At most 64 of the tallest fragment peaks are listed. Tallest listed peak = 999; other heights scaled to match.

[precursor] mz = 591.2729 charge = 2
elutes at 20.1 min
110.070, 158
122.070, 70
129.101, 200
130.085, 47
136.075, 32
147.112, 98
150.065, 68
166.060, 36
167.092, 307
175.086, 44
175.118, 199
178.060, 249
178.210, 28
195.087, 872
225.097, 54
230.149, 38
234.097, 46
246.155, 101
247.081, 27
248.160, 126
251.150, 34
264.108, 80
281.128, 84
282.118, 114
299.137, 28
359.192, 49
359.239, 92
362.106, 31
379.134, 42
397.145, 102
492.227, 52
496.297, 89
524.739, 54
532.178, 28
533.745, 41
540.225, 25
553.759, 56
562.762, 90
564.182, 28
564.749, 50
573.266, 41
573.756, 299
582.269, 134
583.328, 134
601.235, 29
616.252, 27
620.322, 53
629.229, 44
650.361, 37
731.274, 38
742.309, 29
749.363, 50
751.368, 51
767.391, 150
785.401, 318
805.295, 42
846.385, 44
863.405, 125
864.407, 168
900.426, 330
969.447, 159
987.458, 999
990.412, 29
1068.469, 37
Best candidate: GHSDW(ox)SHIAR
P(correct): 90%
Modifications: oxidation on W5 | Elemental formula: C50H72N18O16 | Calculated mass: 1180.5374 Da | Cleavages seen: 9 of 9 | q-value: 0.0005 | Protein: tRNA-dihydrouridine synthase (Fjoh_1074, A5FL15) | Taxon: Flavobacterium johnsoniae
Fragment ions: 110.070: imm H | 167.092: a2 | 175.118: y1 | 195.087: b2 | 225.097: HS internal | 246.155: y2 | 251.150: HI internal | 264.108: b3-H2O | 282.118: b3 | 359.239: y3 | 379.134: b4-H2O | 397.145: b4 | 496.297: y4 | 553.759: y9-H2O++ | 562.762: y9++ | 582.269: parent-H2O++ | 583.328: y5 | 767.391: y6-H2O | 785.401: y6 | 805.295: b7-H2O | 900.426: y7 | 969.447: y8-H2O | 987.458: y8

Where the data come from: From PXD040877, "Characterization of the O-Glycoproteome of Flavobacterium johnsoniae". The material is from Flavobacterium johnsoniae UW101. Experimental condition: strain: UW101; material: soluble fraction; extract: SDS-PAGE gel bands, trypsin digest. Digestion: trypsin. Tandem mass spectra were obtained on Orbitrap Fusion Lumos.